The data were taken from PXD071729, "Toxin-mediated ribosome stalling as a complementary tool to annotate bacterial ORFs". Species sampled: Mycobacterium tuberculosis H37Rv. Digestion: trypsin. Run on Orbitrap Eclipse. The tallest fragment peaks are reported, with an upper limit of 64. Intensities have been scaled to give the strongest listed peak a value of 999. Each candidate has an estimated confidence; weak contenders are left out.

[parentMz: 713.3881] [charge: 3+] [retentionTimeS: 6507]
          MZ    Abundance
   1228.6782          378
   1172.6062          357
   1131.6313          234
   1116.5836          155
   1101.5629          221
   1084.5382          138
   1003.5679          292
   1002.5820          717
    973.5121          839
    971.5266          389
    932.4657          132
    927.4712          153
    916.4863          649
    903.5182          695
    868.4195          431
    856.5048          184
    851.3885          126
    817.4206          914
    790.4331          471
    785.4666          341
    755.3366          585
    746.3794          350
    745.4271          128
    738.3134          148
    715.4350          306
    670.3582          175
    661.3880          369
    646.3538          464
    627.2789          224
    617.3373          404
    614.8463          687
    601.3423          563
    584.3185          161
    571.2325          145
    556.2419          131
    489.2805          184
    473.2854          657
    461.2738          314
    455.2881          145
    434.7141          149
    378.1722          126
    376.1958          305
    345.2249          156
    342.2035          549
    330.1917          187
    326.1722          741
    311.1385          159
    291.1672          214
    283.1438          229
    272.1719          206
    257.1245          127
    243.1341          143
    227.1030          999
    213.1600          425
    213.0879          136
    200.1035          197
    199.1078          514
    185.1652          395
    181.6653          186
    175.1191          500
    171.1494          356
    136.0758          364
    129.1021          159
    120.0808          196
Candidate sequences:
- VIEIVGTSPDGVDAAIQGGLAR (90%)
Modifications: none
Chemical formula: C92H156N26O32
Theoretical neutral mass: 2137.1379 Da
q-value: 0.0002
Measured neutral mass: 2137.142 Da
Fragment assignments:
m/z 175.1191: y1 +R
m/z 473.2854: y5
m/z 601.3423: y6 +Q
m/z 785.4666: y8 +AI
m/z 856.5048: y9 +A
m/z 971.5266: y10 +D
m/z 670.3582: y14++
m/z 213.1600: b2 +VI
m/z 342.2035: b3 +E
m/z 455.2881: b4 +I
m/z 584.3185: y6-NH3
m/z 185.1652: a2
Probably co-isolated: NPESQAQLVAQGVAEQLSNR [z=3] - y3 376.1958, y4 489.2805, b5 556.2419, y5 617.3373, b6 627.2789, y6 746.3794, b7 755.3366, y7 817.4206, b8 868.4195, y8 916.4863, y9 973.5121, y10 1101.5629, y11 1172.6062